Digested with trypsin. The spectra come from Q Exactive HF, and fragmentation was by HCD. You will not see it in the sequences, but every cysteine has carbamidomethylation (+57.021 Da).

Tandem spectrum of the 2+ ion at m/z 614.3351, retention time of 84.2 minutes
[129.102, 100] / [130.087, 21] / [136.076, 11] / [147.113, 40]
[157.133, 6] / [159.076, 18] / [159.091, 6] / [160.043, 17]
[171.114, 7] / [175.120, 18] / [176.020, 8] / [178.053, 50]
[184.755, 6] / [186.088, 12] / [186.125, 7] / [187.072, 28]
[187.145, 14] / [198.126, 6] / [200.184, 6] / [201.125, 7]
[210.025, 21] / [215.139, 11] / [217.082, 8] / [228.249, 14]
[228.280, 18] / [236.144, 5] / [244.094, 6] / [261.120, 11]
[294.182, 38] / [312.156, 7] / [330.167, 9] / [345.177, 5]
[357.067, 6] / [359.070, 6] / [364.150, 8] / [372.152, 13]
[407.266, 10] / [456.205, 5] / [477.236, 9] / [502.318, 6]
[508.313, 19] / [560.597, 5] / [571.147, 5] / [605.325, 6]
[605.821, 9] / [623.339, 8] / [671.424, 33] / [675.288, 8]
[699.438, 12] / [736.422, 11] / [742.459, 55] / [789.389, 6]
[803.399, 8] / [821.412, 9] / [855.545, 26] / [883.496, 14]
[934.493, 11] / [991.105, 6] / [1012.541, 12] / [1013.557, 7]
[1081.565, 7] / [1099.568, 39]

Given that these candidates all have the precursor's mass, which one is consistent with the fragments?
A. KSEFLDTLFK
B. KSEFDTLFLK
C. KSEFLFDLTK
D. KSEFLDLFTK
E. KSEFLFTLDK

A
Matched b and y ions stand at 14 for A, 9 for B, 9 for C, 10 for D and 9 for E.

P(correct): 99%
Peaks accounted for: 147.113 is y1 +K, 294.182 is y2 +F, 407.266 is y3 +L, 508.313 is y4 +T, 623.339 is y5 +D, 736.422 is y6 +L, 883.496 is y7 +F, 1012.541 is y8 +E, 1099.568 is y9 +S, 345.177 is b3 +KSE, 605.325 is b5 +FL, 821.412 is b7 +DT, 934.493 is b8 +L, 1081.565 is b9 +F, 129.102 is y1-18, 130.087 is y1-17, 198.126 is b2-18, 803.399 is b7-18, 605.821 is prec-17^2+, 312.156 is internal-LDT-18, 330.167 is internal-LDT, 364.150 is internal-SEF, 477.236 is internal-SEFL